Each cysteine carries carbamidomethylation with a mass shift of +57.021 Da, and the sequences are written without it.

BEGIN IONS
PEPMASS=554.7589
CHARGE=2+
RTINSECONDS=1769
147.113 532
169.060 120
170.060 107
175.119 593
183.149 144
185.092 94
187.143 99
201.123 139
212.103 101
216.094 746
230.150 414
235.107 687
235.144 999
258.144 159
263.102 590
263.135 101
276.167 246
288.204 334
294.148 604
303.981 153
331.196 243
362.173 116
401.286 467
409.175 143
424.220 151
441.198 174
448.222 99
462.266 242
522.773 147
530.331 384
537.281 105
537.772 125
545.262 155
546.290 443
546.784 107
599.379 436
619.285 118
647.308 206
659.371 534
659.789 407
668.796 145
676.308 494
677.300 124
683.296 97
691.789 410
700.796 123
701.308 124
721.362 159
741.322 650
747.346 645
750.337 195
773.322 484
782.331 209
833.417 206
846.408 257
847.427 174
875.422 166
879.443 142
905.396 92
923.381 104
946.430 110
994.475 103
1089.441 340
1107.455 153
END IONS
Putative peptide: DFVAGGACPSK
Certainty: almost certain
Lower-ranked matches: none found
Chemical formula: C47H73N13O16S
Theoretical neutral mass: 1107.5019 Da
Precursor mass error: +1.2 ppm
Matched intensity: 21%
Cleavages seen: 6 of 10
From protein: Retinol dehydrogenase 13 (RDH13, A0AAA9SGR5)
Protein's organism: Bos taurus
Precursor neutral mass: 1107.503 Da
Order not shown by the fragments: D1-F2, G6-C8, P9-S10
Assignments: 147.113: y(1), 235.107: a(2), 263.102: b(2), 331.196: y(3), 362.173: b(3), 619.285: y(6), 676.308: y(7), 747.346: y(8), 846.408: y(9)

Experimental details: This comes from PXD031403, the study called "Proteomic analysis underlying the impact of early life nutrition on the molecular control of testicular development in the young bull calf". Species of origin: Bos taurus. Sample conditions: material: testes parenchyma. Protein digestion was performed with trypsin. Mass spectrometer Q Exactive, fragmentation HCD.